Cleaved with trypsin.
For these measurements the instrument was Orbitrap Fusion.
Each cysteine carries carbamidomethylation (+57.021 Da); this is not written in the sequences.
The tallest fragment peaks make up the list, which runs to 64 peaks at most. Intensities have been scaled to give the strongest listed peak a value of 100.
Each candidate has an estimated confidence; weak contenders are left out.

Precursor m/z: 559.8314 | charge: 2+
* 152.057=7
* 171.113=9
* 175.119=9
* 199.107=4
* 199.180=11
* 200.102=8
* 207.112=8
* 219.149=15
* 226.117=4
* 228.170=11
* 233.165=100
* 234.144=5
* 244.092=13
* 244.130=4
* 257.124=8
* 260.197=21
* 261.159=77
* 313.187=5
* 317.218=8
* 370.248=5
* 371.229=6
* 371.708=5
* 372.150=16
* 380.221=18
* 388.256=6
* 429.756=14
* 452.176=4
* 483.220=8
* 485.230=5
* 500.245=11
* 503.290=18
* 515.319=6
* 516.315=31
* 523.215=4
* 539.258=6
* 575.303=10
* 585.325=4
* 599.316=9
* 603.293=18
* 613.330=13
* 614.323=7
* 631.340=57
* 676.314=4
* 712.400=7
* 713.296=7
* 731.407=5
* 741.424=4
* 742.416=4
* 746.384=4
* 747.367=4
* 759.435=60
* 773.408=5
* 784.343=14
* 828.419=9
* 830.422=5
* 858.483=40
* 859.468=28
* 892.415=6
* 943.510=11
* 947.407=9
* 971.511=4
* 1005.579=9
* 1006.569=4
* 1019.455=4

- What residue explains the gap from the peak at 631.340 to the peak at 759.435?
  They sit 128.095 apart, and that matches lysine (K) (residue mass 128.095).

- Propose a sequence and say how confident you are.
  - LFVKDGAQIK (99%)

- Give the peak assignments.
  200.102,internal AQ
228.170,internal VK
233.165,a2
244.092,internal DGA
244.130,internal KD
257.124,internal GAQ
260.197,y2
261.159,b2
313.187,internal AQI
370.248,y3-H2O
371.229,y3-NH3
371.708,y7-NH3²⁺
372.150,internal DGAQ
380.221,y7²⁺
388.256,y3
429.756,y8²⁺
503.290,y9²⁺
516.315,y5
613.330,y6-H2O
631.340,y6
731.407,b7
741.424,y7-H2O
742.416,y7-NH3
759.435,y7
859.468,b8
1005.579,y9

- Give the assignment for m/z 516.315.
  Ion y5 is the peak at m/z 516.315: the last 5 residues (GAQIK), charge 1+.

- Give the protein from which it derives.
  DNA-directed RNA polymerase subunit beta' (rpoC, Q5LMQ6, Ruegeria pomeroyi), residues 999 to 1008.

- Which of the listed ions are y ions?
  y2, y3, y5, y6, y7, y8 and y9.